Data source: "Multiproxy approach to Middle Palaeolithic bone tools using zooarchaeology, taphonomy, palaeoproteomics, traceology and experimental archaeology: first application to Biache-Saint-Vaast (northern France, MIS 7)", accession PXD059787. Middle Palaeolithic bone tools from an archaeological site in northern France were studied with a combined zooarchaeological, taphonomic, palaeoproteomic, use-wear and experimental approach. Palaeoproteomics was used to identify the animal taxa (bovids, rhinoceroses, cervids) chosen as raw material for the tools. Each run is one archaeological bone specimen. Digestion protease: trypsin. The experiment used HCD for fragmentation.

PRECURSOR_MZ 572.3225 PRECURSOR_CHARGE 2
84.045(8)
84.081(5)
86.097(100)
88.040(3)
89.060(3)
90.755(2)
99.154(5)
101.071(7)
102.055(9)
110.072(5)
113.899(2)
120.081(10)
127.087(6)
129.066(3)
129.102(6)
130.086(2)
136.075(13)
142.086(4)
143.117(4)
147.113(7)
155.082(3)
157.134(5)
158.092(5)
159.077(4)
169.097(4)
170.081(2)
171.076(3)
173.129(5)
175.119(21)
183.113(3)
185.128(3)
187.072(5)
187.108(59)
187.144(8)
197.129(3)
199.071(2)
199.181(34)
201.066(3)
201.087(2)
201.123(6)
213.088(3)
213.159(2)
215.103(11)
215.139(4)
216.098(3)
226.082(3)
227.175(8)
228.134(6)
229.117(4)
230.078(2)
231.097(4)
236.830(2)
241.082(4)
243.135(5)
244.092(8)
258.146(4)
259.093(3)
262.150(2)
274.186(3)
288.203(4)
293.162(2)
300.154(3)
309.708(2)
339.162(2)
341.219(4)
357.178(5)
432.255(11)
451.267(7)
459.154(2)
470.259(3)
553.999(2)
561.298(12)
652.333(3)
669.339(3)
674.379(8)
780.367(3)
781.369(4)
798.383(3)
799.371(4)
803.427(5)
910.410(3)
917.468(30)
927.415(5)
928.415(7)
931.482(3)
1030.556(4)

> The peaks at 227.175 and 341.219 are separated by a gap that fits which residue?
Gap 114.044: asparagine (N), residue mass 114.043.

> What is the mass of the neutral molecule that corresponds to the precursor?
Computed: 1142.630 Da. Method: (m/z − 1.00728) × 2.

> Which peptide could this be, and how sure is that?
IINEIEGISR (confidence 0.99)

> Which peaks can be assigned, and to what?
{"imm(E-18)": 84.045, "imm(L/I)": 86.097, "imm(E)": 102.055, "y1-17": 158.092, "EG-28 internal": 159.077, "IS-28 internal": 173.129, "y1": 175.119, "IS-18 internal": 183.113, "EG internal": 187.072, "a2": 199.181, "IS internal": 201.123, "EI-28 internal": 215.139, "NE-28 internal": 216.098, "NE-18 internal": 226.082, "b2": 227.175, "IN internal": 228.134, "EI internal": 243.135, "NE internal": 244.092, "GIS internal": 258.146, "y2": 262.150, "IEG internal": 300.154, "b3": 341.219, "INE internal": 357.178, "y4": 432.255, "b4": 470.259, "y5": 561.298, "y6": 674.379, "y7": 803.427, "y8": 917.468, "y9": 1030.556}